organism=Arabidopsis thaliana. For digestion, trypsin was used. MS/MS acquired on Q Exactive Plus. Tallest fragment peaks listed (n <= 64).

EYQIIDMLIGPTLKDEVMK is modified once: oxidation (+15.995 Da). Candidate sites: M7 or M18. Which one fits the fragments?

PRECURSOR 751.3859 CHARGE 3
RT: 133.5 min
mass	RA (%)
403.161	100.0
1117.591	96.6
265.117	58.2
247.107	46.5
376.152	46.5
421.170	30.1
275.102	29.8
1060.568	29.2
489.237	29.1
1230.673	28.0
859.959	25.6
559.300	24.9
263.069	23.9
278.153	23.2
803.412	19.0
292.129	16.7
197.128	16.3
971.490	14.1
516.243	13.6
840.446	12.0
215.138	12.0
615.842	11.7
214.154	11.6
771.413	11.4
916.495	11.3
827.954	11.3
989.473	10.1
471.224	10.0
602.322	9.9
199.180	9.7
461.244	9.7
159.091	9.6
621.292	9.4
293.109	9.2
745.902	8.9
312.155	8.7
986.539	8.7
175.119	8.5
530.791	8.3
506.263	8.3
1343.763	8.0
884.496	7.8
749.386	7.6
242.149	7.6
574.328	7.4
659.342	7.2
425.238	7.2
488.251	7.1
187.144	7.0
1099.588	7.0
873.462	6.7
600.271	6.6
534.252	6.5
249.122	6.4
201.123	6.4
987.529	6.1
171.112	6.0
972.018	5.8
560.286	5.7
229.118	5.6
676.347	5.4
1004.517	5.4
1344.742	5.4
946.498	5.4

Checked against y9 at 1060.568, y10 at 1117.591 and y11 at 1230.673: M7 fits, no fit for M18. Site: M7. Peptide: EYQIIDM[+15.9949]LIGPTLKDEVMK.

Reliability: 90%
Marked peaks: 171.112 -> internal IG, 187.144 -> internal TL-CO, 197.128 -> internal TL-H2O, 201.123 -> internal ID-CO, 214.154 -> internal QI-CO, 215.138 -> internal TL, 229.118 -> internal ID, 242.149 -> internal QI, 263.069 -> internal DM[+15.9949], 265.117 -> a2, 275.102 -> b2-H2O, 278.153 -> y2, 292.129 -> internal YQ, 293.109 -> b2, 376.152 -> internal IDM[+15.9949], 403.161 -> b3-H2O, 421.170 -> b3, 488.251 -> y4-H2O, 489.237 -> y4-NH3, 506.263 -> y4, 516.243 -> b4-H2O, 530.791 -> y9 2+, 534.252 -> b4, 559.300 -> y10 2+, 615.842 -> y11 2+, 621.292 -> y5, 745.902 -> y13 2+, 749.386 -> y6, 771.413 -> y14-CH4SO 2+, 803.412 -> y14 2+, 827.954 -> y15-CH4SO 2+, 859.959 -> y15 2+, 884.496 -> y16-CH4SO 2+, 916.495 -> y16 2+, 946.498 -> y8-NH3, 972.018 -> y17-NH3 2+, 1060.568 -> y9, 1099.588 -> y10-H2O, 1117.591 -> y10, 1230.673 -> y11, 1343.763 -> y12